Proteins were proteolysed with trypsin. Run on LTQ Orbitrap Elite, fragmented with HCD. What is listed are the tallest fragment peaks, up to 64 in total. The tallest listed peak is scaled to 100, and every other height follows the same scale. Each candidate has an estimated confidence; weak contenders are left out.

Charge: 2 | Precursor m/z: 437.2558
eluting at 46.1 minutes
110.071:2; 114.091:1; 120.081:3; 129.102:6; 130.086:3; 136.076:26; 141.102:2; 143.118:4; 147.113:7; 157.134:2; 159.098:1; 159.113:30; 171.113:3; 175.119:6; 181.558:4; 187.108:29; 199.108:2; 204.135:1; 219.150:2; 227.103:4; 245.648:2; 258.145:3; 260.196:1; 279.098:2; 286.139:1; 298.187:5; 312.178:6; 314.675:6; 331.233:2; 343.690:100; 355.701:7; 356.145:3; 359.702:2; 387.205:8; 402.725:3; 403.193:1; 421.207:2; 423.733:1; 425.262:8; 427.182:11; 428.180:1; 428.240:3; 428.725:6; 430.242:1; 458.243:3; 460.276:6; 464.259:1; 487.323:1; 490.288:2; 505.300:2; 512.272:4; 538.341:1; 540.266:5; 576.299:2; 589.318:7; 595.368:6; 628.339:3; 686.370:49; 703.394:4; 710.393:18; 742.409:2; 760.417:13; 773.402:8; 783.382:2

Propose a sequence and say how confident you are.
- IGSELVQK [95%]

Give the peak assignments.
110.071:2 n/a; 114.091:1 n/a; 120.081:3 n/a; 129.102:6 y1-H2O; 130.086:3 y1-NH3; 136.076:26 n/a; 141.102:2 n/a; 143.118:4 a2; 147.113:7 y1; 157.134:2 n/a; 159.098:1 n/a; 159.113:30 n/a; 171.113:3 b2; 175.119:6 n/a; 181.558:4 n/a; 187.108:29 n/a; 199.108:2 n/a; 204.135:1 n/a; 219.150:2 n/a; 227.103:4 n/a; 245.648:2 n/a; 258.145:3 b3; 260.196:1 n/a; 279.098:2 n/a; 286.139:1 n/a; 298.187:5 n/a; 312.178:6 n/a; 314.675:6 n/a; 331.233:2 n/a; 343.690:100 y6-NH3^2; 355.701:7 n/a; 356.145:3 n/a; 359.702:2 n/a; 387.205:8 n/a; 402.725:3 n/a; 403.193:1 n/a; 421.207:2 n/a; 423.733:1 n/a; 425.262:8 n/a; 427.182:11 n/a; 428.180:1 n/a; 428.240:3 n/a; 428.725:6 n/a; 430.242:1 n/a; 458.243:3 n/a; 460.276:6 n/a; 464.259:1 n/a; 487.323:1 y4; 490.288:2 n/a; 505.300:2 n/a; 512.272:4 n/a; 538.341:1 n/a; 540.266:5 n/a; 576.299:2 n/a; 589.318:7 n/a; 595.368:6 n/a; 628.339:3 n/a; 686.370:49 y6-NH3; 703.394:4 y6; 710.393:18 n/a; 742.409:2 y7-H2O; 760.417:13 y7; 773.402:8 n/a; 783.382:2 n/a

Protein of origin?
26S proteasome regulatory subunit 7 (Psmc2, P46471), residues 241 to 248.

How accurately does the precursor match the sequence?
The calculated m/z comes out at 437.2556, for an error of +0.4 ppm.

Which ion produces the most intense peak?
m/z 343.690 is due to y6-NH3^2, that is, the last 6 residues (SELVQK), charge 2+ after loss of ammonia.

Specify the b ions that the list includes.
b2 and b3.